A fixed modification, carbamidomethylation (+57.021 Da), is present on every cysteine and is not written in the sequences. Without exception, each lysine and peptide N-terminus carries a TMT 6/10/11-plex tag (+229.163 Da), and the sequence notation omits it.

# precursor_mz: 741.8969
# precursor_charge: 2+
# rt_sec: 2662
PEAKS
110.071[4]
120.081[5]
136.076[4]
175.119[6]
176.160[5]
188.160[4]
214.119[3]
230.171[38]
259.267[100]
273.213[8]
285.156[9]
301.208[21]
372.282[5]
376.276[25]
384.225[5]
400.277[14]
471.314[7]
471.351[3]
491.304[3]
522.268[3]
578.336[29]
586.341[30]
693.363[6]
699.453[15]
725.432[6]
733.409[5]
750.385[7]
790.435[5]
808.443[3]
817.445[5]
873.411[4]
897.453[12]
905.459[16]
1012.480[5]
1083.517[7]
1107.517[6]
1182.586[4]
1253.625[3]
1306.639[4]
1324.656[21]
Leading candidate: AVADFGN(+0.98)SDK (99%)
Formula: C59[13C]8H105N13[15N]2O22; Monoisotopic mass: 1481.7768 Da; Precursor error: +1.7 ppm; Cleavages seen: 9 of 9; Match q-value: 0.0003; From protein: Uncharacterized serine protease YyxA (yyxA, P39668); Protein positions: 172-181; Neutral mass: 1481.779 Da
Ion assignments:
m/z 376.276: y1
m/z 491.304: y2
m/z 578.336: y3
m/z 693.363: y4
m/z 750.385: y5
m/z 897.453: y6
m/z 1012.480: y7
m/z 1083.517: y8
m/z 1182.586: y9
m/z 301.208: b1
m/z 400.277: b2
m/z 471.314: b3
m/z 586.341: b4
m/z 733.409: b5
m/z 790.435: b6
m/z 905.459: b7
m/z 1107.517: b9
m/z 273.213: a1
m/z 372.282: a2
m/z 120.081: immonium F
m/z 230.171: whole tag

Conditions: Species of origin: Bacillus subtilis PY79. Recorded for this sample: strain: PY79; material: mature spores; extract: high pH reversed-phase peptide fraction; fraction: 2. Proteins were proteolysed with trypsin. Mass spectrometer used: Orbitrap Fusion.